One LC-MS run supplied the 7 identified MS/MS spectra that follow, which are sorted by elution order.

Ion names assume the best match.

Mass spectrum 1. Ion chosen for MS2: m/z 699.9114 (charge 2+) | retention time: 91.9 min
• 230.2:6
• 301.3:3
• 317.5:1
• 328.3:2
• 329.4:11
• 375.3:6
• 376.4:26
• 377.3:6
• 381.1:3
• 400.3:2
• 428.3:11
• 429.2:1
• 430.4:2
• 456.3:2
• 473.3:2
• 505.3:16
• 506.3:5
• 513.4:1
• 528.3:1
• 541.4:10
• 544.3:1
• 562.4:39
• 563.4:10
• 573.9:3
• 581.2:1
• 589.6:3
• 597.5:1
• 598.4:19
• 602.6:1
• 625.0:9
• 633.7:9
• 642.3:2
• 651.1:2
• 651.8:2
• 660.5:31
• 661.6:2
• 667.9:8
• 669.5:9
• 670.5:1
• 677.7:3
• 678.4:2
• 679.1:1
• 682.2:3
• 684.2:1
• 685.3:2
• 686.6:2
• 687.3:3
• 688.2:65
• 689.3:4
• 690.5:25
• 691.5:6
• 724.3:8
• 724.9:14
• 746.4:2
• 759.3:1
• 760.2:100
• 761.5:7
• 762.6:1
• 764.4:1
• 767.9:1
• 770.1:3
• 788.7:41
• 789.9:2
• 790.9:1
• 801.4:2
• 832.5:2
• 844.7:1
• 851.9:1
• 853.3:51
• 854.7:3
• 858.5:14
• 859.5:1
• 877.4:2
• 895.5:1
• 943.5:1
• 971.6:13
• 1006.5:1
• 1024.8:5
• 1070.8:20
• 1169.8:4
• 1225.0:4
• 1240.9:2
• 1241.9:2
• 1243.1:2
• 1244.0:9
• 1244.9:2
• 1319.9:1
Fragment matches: 375.3 y3+ | 801.4 y7+ | 858.5 y8+ | 971.6 y9+ | 329.4 b1+ | 428.3 b2+ | 541.4 b3+ | 598.4 b4+ | 1024.8 b8+ | 685.3 y6-NH3+ | 301.3 a1+ | 669.5 a5+ | 429.2 b2+ 13C | 859.5 y8+ 13C
Hits:
#1 (+229.16)-VVLGVPTEAER - 99%
Chemical formula: C59[13C]4H108N15[15N]O19
Share of listed intensity explained: 15%
Species: Paratrimastix pyriformis
Observed mass: 1397.808 Da
Order not fixed by the main ion series: V5-E8, A9-R11

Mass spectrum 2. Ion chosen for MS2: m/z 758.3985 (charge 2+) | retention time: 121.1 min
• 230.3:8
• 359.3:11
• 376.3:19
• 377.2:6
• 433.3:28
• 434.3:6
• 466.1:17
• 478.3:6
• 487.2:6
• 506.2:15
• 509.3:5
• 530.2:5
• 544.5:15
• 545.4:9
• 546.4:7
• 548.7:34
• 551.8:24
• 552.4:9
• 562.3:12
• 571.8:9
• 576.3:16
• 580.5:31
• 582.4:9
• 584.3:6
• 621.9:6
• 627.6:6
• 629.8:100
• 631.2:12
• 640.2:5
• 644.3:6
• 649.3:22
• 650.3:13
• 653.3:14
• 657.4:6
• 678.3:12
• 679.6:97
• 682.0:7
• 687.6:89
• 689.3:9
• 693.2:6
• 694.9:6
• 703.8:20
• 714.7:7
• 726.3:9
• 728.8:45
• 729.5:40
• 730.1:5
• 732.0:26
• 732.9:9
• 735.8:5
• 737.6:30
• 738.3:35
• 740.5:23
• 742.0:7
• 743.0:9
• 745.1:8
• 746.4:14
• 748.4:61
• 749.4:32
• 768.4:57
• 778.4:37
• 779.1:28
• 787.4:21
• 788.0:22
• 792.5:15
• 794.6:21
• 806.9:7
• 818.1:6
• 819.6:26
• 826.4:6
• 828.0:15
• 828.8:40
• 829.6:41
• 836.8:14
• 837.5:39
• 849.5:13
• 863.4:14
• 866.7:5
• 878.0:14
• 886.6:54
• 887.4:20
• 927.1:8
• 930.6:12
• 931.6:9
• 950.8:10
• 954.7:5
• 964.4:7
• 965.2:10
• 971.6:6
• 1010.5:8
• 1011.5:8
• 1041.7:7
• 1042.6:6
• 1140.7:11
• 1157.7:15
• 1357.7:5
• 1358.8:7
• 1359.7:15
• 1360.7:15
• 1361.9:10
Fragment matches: 376.3 y1+ | 562.3 y3+ | 748.4 y4+ | 863.4 y5+ | 1010.5 y6+ | 1157.7 y7+ | 506.2 b2+ | 653.3 b3+ | 768.4 b4+ | 1011.5 b6+ | 487.2 y2-H2O+ | 478.3 a2+ | 359.3 b1+ or y1-NH3+ | 377.2 y1+ 13C
Hits:
#1 (+229.16)-EFFDWGEK(+229.16) - 90%
Chemical formula: C67[13C]8H104N12[15N]2O19
Share of listed intensity explained: 14%
Species: Paratrimastix pyriformis
Observed mass: 1514.782 Da
Order not fixed by the main ion series: none

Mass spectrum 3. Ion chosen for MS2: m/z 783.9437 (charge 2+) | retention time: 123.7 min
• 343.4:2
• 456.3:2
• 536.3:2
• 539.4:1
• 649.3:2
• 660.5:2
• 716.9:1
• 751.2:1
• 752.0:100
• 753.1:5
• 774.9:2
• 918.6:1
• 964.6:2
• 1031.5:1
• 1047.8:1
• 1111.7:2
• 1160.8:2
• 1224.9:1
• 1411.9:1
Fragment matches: 536.3 y2+ | 964.6 y5+ | 343.4 b1+ | 456.3 b2+ | 918.6 b5+ | 774.9 precursor-H2O++
Hits:
#1 (+229.16)-LLM(+15.99)WEIC(+57.02)K(+229.16) - 90%
Chemical formula: C66[13C]8H121N13[15N]2O17S2
Share of listed intensity explained: 9%
Observed mass: 1565.873 Da
Order not fixed by the main ion series: W4-E5, C7-K8

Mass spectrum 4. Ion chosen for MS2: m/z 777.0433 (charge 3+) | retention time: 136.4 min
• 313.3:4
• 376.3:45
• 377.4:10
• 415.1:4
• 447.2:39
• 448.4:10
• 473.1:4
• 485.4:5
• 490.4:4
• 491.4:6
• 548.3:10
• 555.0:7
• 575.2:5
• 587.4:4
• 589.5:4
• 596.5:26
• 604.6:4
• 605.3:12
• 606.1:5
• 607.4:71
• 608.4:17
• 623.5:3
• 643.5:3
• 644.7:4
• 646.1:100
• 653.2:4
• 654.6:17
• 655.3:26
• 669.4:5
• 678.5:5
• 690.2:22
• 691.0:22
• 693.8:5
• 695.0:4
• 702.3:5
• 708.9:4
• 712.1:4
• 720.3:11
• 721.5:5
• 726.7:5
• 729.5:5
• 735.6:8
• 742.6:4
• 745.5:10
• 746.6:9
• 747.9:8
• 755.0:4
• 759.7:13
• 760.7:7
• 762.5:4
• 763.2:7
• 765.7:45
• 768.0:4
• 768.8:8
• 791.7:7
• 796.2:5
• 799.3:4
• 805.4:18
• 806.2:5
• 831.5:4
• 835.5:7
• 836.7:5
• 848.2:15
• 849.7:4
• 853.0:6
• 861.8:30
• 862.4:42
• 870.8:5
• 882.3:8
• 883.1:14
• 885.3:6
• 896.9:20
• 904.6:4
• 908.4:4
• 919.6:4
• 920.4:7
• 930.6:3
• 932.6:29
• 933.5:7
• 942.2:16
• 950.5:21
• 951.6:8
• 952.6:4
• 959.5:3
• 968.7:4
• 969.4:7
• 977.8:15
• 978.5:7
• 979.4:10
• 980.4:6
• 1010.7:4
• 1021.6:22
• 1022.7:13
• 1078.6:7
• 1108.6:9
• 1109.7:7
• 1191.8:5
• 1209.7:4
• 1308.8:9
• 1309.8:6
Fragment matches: 376.3 y1+ | 447.2 y2+ | 607.4 y3+ | 720.3 y4+ | 835.5 y5+ | 950.5 y6+ | 1021.6 y7+ | 979.4 b6+ | 1108.6 b7+ | 1209.7 b8+ | 605.3 b8++ | 1308.8 b9+ | 655.3 b9++ | 690.2 b10++ | 805.4 b12++ | 861.8 b13++ | 942.2 b14++ | 596.5 b8-H2O++ | 646.1 b9-H2O++ | 491.4 a2+ | 848.2 b5+ or y13++ | 377.4 y1+ 13C | 448.4 y2+ 13C | 608.4 y3+ 13C | 721.5 y4+ 13C | 951.6 y6+ 13C | 980.4 b6+ 13C | 1022.7 y7+ 13C | 1109.7 b7+ 13C | 1309.8 b9+ 13C
Hits:
#1 (+229.16)-EC(+57.02)DTLMETVADDLC(+57.02)AK(+229.16) - 99%
Chemical formula: C90[13C]8H163N21[15N]2O35S3
Share of listed intensity explained: 53%
Species: Paratrimastix pyriformis
Observed mass: 2328.108 Da
Order not fixed by the main ion series: E1-M6

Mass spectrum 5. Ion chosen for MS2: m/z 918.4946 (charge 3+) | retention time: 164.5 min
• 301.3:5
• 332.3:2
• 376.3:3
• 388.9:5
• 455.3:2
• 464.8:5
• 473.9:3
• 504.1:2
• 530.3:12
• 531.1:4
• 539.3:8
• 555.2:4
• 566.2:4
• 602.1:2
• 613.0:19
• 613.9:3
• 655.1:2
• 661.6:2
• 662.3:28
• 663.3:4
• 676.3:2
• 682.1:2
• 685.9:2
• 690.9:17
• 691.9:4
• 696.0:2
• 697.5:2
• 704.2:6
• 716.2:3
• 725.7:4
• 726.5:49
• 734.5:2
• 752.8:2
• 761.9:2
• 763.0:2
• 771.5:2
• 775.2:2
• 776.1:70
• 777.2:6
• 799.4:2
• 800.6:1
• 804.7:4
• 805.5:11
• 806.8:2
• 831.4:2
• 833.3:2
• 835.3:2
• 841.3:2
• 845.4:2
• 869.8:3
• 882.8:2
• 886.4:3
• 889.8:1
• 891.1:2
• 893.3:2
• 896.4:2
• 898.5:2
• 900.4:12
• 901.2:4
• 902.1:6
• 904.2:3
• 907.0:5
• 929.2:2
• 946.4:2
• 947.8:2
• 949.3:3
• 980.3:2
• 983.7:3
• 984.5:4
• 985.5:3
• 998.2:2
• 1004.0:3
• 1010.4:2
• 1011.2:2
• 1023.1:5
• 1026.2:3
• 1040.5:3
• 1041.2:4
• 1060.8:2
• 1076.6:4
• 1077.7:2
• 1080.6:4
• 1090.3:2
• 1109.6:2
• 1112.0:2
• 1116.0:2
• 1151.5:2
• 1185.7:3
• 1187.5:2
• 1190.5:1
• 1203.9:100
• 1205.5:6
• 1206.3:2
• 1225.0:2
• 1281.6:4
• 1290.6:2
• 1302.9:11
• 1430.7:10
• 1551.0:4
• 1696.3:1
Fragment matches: 1203.9 y10+ | 1302.9 y11+ | 1430.7 y13+ | 301.3 b1+ | 613.0 b10++ | 662.3 b11++ | 690.9 b12++ | 726.5 b13++ | 1551.0 b14+ | 776.1 b14++ | 1185.7 y10-H2O+
Hits:
#1 (+229.16)-APPAPISTLFVGAVPADWTEDTIR - 99%
Chemical formula: C124[13C]4H198N29[15N]O37
Share of listed intensity explained: 54%
Species: Paratrimastix pyriformis
Observed mass: 2752.462 Da
Order not fixed by the main ion series: P2-F10, P15-R24

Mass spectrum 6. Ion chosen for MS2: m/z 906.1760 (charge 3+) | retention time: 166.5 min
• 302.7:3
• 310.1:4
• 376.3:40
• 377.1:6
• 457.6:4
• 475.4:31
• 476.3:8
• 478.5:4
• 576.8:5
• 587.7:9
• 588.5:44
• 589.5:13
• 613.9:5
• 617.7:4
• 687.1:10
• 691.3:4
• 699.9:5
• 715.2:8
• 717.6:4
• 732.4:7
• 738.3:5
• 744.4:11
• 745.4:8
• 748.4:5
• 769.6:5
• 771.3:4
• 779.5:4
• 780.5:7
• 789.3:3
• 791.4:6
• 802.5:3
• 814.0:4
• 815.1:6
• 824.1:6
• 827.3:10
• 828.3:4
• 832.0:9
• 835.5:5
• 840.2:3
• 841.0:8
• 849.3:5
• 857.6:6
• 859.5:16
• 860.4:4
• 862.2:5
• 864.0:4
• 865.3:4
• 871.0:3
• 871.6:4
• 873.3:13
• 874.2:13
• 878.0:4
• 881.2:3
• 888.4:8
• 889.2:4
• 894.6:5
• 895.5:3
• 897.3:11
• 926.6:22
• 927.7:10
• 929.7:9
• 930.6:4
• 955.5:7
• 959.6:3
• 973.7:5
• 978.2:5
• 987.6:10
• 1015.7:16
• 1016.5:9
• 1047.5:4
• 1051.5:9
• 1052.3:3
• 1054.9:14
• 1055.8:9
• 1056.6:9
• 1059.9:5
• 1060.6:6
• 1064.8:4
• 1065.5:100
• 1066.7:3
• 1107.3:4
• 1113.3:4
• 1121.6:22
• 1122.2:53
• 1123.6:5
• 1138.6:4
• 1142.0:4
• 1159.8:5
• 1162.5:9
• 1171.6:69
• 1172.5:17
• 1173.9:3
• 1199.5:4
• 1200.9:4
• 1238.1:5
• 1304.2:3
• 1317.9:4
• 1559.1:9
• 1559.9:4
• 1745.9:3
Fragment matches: 376.3 y1+ | 475.4 y2+ | 588.5 y3+ | 744.4 y5+ | 859.5 y6+ | 832.0 y13++ | 827.3 b6+ | 926.6 b7+ | 1054.9 b9+ | 873.3 b15++ | 929.7 b16++ | 1015.7 b18++ | 1065.5 b19++ | 1121.6 b20++ | 1171.6 b21++ | 1162.5 b21-H2O++ or b21-NH3++ | 377.1 y1+ 13C | 476.3 y2+ 13C | 589.5 y3+ 13C | 828.3 b6+ 13C | 860.4 y6+ 13C | 927.7 b7+ 13C | 1055.8 b9+ 13C
Hits:
#1 (+229.16)-LEGLGQVGAGGNFEWLDGVLVK(+229.16) - 99%
Chemical formula: C119[13C]8H200N28[15N]2O35
Share of listed intensity explained: 51%
Species: Paratrimastix pyriformis
Observed mass: 2715.506 Da
Order not fixed by the main ion series: L1-Q6, G8-A9, G10-W15

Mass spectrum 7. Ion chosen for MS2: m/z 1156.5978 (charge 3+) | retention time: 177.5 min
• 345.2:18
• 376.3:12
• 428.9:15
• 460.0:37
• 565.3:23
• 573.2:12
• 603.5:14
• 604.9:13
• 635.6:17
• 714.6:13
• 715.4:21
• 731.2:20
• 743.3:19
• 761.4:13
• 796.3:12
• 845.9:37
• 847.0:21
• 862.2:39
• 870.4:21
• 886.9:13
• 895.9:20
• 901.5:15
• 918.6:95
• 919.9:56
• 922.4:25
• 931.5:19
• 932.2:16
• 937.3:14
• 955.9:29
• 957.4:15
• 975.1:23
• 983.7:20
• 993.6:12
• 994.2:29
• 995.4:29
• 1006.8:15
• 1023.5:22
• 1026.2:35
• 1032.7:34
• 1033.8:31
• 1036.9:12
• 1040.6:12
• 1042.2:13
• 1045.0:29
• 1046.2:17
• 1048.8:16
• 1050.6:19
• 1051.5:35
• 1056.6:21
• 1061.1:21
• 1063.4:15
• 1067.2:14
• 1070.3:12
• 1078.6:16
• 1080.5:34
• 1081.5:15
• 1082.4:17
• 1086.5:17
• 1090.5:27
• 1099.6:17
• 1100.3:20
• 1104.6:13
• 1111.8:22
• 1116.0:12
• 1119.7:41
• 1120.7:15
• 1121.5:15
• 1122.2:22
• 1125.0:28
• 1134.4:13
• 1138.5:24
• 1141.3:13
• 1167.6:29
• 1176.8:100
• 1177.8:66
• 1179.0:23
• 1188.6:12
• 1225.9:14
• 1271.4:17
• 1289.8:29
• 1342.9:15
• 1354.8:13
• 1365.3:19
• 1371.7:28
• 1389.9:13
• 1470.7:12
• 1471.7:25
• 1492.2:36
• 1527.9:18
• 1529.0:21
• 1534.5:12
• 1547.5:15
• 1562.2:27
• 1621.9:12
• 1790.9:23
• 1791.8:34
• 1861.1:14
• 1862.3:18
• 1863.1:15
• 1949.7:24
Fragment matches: 376.3 y1+ | 918.6 y6+ | 460.0 y6++ | 1032.7 y7+ | 1119.7 y8+ | 1176.8 y9+ | 1289.8 y10+ | 345.2 b1+ | 715.4 b5+ | 993.6 b7+ | 1527.9 b12+ | 1861.1 b15+ | 1342.9 y11-H2O+ | 1120.7 y8+ 13C | 1177.8 y9+ 13C | 1529.0 b12+ 13C | 1862.3 b15+ 13C
Hits:
#1 (+229.16)-DLGSIFMSYGNIYVASC(+57.02)AIGSNPGQFLK(+229.16) - 90%
Chemical formula: C151[13C]8H245N35[15N]2O45S2
Share of listed intensity explained: 25%
Observed mass: 3466.772 Da
Order not fixed by the main ion series: L2-I5, F6-M7, S8-I12, Y13-A15, S16-A18, P23-L27

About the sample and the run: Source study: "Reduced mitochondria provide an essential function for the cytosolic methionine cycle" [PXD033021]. The sample derives from Paratrimastix pyriformis. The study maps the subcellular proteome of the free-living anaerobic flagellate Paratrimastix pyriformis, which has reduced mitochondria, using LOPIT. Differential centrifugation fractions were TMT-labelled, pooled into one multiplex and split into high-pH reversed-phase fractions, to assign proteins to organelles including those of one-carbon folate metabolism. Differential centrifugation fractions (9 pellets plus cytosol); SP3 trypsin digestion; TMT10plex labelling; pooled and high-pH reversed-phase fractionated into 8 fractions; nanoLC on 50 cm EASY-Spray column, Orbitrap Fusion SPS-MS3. The sample: material: cells; tmt channels: differential centrifugation subcellular fractions (LOPIT). The protease here was trypsin. Fragmentation was carried out by CID, with Orbitrap Fusion as the instrument. Fragment m/z values are accurate only to about 0.5.